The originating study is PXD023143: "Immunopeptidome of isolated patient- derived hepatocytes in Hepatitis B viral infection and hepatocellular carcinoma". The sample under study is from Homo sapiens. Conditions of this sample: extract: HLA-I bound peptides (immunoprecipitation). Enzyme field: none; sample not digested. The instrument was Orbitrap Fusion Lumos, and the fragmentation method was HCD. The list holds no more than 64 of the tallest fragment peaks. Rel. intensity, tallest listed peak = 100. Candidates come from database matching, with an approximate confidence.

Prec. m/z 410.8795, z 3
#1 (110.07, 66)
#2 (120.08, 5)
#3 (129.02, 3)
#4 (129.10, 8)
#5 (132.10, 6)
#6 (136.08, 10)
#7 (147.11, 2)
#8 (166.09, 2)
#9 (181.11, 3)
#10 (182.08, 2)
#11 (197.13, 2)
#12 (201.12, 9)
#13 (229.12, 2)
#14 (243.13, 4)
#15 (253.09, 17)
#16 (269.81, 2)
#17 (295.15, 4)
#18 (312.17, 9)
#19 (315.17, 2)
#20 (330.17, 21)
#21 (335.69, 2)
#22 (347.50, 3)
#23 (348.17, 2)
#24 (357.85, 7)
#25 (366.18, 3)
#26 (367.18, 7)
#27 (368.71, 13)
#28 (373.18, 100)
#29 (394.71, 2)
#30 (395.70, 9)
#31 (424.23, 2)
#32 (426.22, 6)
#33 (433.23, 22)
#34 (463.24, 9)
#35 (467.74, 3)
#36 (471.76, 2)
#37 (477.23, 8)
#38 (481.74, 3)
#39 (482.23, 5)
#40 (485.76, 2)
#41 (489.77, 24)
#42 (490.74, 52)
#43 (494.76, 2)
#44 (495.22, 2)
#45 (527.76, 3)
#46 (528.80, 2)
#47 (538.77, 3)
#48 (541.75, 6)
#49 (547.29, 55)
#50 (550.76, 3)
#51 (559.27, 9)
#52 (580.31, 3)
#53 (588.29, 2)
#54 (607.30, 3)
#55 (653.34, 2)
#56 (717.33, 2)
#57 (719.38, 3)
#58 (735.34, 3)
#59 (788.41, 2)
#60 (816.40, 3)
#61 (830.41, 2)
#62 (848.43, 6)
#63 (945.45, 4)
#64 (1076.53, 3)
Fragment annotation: 110.07: imm(H); 132.10: y1+; 136.08: imm(Y); 201.12: int. DL-CO; 229.12: int. DL; 243.13: y2-H2O+; 253.09: b2+; 348.17: b3-H2O+; 366.18: b3+; 368.71: y5++; 395.70: b6-NH3++; 424.23: y6-H2O++; 433.23: y6++; 477.23: b7-NH3++; 489.77: y7++; 495.22: b4+; 538.77: y8-NH3++; 541.75: b8-NH3++; 547.29: y8++; 580.31: y4+; 719.38: y5-NH3+; 848.43: y6-NH3+; 1076.53: y8-NH3+
Call: HDLERRYEL (99%)
PTMs: none; Molecular formula: C53H83N17O17; Theoretical neutral mass: 1229.6153 Da; Intensity explained: 47%; Cleavages seen: 6 of 8; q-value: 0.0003; Precursor neutral mass: 1229.617 Da; Order not fixed by the main ion series: R6-E8